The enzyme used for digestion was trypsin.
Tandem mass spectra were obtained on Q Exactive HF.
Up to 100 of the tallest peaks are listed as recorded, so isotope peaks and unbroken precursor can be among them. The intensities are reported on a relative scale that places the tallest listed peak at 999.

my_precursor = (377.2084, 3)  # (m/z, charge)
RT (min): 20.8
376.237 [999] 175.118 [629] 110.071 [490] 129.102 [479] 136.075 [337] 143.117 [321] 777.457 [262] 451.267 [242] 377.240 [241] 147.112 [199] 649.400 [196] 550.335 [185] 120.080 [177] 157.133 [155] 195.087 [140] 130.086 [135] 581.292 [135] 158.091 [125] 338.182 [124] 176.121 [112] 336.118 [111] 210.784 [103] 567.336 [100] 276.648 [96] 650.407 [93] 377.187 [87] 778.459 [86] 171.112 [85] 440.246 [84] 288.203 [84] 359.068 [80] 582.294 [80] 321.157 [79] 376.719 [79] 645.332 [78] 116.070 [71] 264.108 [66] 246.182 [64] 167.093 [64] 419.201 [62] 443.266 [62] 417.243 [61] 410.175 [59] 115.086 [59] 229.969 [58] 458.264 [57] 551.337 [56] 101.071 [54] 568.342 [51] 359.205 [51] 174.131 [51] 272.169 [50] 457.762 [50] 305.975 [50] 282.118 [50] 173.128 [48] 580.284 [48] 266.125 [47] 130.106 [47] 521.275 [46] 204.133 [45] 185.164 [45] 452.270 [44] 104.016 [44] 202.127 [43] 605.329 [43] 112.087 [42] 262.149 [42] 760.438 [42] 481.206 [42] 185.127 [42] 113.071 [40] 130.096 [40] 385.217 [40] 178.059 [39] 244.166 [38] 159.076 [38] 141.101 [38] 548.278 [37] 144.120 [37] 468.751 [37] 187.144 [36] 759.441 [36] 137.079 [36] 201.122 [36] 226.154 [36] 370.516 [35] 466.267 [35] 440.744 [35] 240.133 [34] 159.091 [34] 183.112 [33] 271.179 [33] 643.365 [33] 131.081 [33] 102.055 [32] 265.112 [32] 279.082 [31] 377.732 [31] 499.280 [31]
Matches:
1. ASGHQVVIYR, probability 0.99
Error: -0.5 ppm; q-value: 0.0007
Assigned peaks: 175.118 is y1, 110.071 is H immonium, 136.075 is Y immonium, 777.457 is y6, 451.267 is y3, 649.400 is y5, 550.335 is y4, 158.091 is y1-NH3, 338.182 is y2, 176.121 is y1 iso1, 650.407 is y5 iso1, 778.459 is y6 iso1, 321.157 is y2-NH3, 264.108 is SGH-H2O internal, 410.175 is SGHQ internal, 458.264 is y7++ iso1, 551.337 is y4 iso1, 101.071 is Q immonium, 457.762 is y7++, 282.118 is SGH internal, 580.284 is b6, 521.275 is y9-NH3++, 452.270 is y3 iso1, 112.087 is R-NH3 immonium, 760.438 is y6-NH3, 481.206 is b5, 159.076 is b2, 137.079 is Y immonium iso1, 131.081 is a2